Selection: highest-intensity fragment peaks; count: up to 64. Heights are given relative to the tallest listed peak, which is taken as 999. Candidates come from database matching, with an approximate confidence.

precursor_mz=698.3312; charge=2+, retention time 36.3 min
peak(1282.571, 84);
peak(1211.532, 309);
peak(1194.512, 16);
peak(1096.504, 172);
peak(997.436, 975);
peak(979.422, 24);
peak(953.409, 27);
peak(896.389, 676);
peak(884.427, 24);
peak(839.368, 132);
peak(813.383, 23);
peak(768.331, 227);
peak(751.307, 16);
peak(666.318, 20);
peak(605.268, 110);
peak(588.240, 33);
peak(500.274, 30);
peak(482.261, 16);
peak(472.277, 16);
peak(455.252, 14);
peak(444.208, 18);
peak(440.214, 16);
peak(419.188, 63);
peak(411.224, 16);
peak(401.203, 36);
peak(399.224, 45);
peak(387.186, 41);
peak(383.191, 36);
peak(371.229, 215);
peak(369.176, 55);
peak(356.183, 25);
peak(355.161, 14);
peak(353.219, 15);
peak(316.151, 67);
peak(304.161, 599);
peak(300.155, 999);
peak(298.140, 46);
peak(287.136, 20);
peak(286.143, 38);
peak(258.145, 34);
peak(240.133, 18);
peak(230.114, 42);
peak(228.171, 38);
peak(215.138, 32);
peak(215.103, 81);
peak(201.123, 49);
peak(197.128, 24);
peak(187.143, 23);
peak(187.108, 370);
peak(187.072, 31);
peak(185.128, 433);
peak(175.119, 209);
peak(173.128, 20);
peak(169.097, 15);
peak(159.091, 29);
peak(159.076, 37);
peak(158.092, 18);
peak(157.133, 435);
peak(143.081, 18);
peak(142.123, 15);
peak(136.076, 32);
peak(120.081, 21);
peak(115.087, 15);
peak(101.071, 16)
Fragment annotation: 175.119 [y1 +R], 304.161 [y2 +E], 419.188 [y3 +D], 605.268 [y4 +W], 768.331 [y5 +Y], 839.368 [y6 +A], 896.389 [y7 +G], 997.436 [y8 +T], 1096.504 [y9 +V], 1211.532 [y10 +D], 1282.571 [y11 +A], 185.128 [b2 +LA], 300.155 [b3 +D], 399.224 [b4 +V], 500.274 [b5 +T], 158.092 [y1-NH3], 287.136 [y2-NH3], 588.240 [y4-NH3], 751.307 [y5-NH3], 979.422 [y8-H2O], 1194.512 [y10-NH3], 482.261 [b5-H2O], 157.133 [a2], 371.229 [a4], 472.277 [a5], 159.076 [int TG], 173.128 [int VT-CO], 187.072 [int AD], 187.108 [int DV-CO], 201.123 [int VT], 215.103 [int DV], 230.114 [int TGA], 240.133 [int VTG-H2O], 258.145 [int VTG], 298.140 [int DVT-H2O], 316.151 [int DVT], 387.186 [int ADVT], 136.076 [immonium Y], 159.091 [immonium W]
Peptide call: LADVTGAYWDER
Est. probability: 99%
Modified residues: none | Theoretical neutral mass: 1394.6466 Da | Precursor error: +0.9 ppm | Matched intensity: 92% | Protein match: D-xylose 1-dehydrogenase (xylB, B8H1Z0) | Position in protein: 100-111

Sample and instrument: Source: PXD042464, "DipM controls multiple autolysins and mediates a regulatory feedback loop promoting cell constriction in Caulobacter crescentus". The sample was taken from Caulobacter vibrioides. Formaldehyde-crosslinked cells grown in M2G with xylose were lysed (French press, Triton X-100), anti-FLAG magnetic bead pull-down, on-bead trypsin digestion, C18 cleanup, LC-MS/MS on Q Exactive Plus. Sample details: strain: NA1000 derivative; material: cells; extract: anti-FLAG co-immunoprecipitation after formaldehyde crosslinking. Digested with trypsin. Instrument: Q Exactive Plus (fragmentation by HCD).